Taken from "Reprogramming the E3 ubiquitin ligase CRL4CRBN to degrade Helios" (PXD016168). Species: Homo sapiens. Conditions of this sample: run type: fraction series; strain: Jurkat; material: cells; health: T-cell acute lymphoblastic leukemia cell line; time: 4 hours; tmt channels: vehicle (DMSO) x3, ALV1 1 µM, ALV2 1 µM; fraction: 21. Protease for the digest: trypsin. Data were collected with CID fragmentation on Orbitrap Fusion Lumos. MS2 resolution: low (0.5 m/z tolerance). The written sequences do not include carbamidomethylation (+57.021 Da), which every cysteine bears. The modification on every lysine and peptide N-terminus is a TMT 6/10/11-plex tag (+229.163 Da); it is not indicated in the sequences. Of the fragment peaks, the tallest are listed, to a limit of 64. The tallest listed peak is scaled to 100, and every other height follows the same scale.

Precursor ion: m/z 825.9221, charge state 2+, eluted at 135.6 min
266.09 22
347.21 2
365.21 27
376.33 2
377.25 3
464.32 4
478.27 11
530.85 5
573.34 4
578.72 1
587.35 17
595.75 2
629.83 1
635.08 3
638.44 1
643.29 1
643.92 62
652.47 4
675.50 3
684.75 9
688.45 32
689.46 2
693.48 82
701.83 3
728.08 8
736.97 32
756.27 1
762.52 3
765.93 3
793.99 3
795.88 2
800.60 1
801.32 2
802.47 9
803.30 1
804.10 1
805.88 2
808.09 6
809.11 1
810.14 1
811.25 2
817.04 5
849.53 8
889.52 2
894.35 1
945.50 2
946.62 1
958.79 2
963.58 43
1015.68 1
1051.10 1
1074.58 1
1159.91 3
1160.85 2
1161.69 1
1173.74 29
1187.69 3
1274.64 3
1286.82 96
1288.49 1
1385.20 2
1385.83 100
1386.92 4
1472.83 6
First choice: FSPNSSNPIIVSC
Match confidence: confident
Molecular formula: C69[13C]4H116N17[15N]O23S; Theoretical neutral mass: 1649.8286 Da; Mass error: +0.6 ppm; Share of listed intensity explained: 60%; Bonds covered: 10 of 12; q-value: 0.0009; Protein: Small ribosomal subunit protein RACK1 (RACK1, P63244); Protein positions: 156-168; Protein's organism: Homo sapiens; Peptide ends: one end was not made by the enzyme; Residues the ladder does not order: P3-N4, P8-I9
What each peak is: 266.09 (y(2)+); 365.21 (y(3)+); 478.27 (y(4)+); 688.45 (y(6)+); 802.47 (y(7)+); 1187.69 (y(11)+); 1274.64 (y(12)+); 377.25 (b(1)+); 464.32 (b(2)+); 675.50 (b(4)+); 762.52 (b(5)+); 849.53 (b(6)+); 963.58 (b(7)+); 1173.74 (b(9)+); 1286.82 (b(10)+); 1385.83 (b(11)+); 1472.83 (b(12)+); 347.21 (y(3)-H2O+); 573.34 (y(5)-H2O+); 945.50 (b(7)-H2O+); 817.04 (precursor-H2O++); 689.46 (y(6)+ iso1); 803.30 (y(7)+ iso1); 1386.92 (b(11)+ iso1)